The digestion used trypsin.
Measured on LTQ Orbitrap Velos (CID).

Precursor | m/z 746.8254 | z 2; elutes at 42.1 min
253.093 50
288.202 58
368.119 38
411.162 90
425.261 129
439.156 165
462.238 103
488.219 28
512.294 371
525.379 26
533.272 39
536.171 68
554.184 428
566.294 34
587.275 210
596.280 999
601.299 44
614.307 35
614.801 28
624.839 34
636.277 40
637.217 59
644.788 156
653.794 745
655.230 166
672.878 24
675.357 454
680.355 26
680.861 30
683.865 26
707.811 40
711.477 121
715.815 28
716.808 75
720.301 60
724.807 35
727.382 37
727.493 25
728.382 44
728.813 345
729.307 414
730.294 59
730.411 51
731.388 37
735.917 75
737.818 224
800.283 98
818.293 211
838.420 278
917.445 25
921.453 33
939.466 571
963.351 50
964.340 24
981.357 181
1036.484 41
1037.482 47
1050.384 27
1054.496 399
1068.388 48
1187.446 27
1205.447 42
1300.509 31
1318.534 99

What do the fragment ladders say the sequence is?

The precursor ion (m/z 746.8254, charge 2+) has a neutral mass of 1491.636 Da.

The y ions, taken from the C-terminus, build up from water plus a proton (19.018):
y2 288.202: +269.184 = a gap that may be L/I + R (this step gives no order)
y3 425.261: +137.059 = H
y4 512.294: +87.033 = S
y5 675.357: +163.063 = Y
y6 838.420: +163.063 = Y
y7 939.466: +101.046 = T
y8 1054.496: +115.030 = D
End of the y ladder to MH+: 438.15 = an open gap

b series, reading in from the N-terminus, initial value a proton (1.007):
b? 439.156: +438.149 = an open gap
b? 554.184: +115.028 = D
b? 655.230: +101.046 = T
b? 818.293: +163.063 = Y
b? 981.357: +163.064 = Y
b? 1068.388: +87.031 = S
b? 1205.447: +137.059 = H
b? 1318.534: +113.087 = L/I
From: last b ion; to: whole peptide (MH+ - H2O); difference: 156.10 = R

From these steps alone: (438.149 Da)DTYYSHLR. Each L may be isoleucine.

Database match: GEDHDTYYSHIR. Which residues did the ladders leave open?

438.149 Da is GEDH, whose residues add up to 438.150.
Whole peptide: calculated 1491.638 Da, measured 1491.636.

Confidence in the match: firm, 99%
Ions assigned: y9++ (596.280), y10++ (653.794), y7+ (939.466), y5+ (675.357), b5+ (554.184), y8+ (1054.496), y4+ (512.294), y6+ (838.420), parent-H2O++ (737.818), b7+ (818.293), y9-H2O++ (587.275), b8+ (981.357), b6+ (655.230), b4+ (439.156), y10-H2O++ (644.788), y3+ (425.261), b11+ (1318.534), b7-H2O+ (800.283), a4+ (411.162), b5-H2O+ (536.171), b6-H2O+ (637.217), y2+ (288.202), int DH (253.093), b8-H2O+ (963.351), b9+ (1068.388), y8-H2O+ isotope (1037.482), b10+ (1205.447), y8-H2O+ (1036.484), int DHD (368.119), y7-H2O+ (921.453), b11-H2O+ (1300.509), b9-H2O+ (1050.384), b10-H2O+ (1187.446)